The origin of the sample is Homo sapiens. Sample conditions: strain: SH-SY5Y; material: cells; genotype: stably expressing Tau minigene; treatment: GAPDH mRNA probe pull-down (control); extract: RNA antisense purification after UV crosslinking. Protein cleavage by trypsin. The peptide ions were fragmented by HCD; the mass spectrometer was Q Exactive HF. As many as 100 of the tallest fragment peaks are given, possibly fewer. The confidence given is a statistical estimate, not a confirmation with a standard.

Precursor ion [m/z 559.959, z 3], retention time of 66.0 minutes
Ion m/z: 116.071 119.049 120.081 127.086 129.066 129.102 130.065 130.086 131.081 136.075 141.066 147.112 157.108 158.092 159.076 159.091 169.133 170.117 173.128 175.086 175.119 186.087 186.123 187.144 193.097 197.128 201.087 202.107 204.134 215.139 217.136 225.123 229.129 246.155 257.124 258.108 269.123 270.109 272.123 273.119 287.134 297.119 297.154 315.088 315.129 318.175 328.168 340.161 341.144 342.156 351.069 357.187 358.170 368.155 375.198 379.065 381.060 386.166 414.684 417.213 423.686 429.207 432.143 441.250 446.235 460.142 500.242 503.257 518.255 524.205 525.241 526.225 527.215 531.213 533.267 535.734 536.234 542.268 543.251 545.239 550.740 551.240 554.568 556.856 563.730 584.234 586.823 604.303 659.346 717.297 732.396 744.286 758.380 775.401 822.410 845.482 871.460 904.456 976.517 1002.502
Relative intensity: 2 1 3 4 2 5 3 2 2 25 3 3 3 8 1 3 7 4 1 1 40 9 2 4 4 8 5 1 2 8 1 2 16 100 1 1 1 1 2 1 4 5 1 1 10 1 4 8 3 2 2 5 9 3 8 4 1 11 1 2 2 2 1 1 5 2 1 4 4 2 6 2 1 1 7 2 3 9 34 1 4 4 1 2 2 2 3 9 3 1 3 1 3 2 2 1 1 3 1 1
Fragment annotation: none
Best match: no reliable match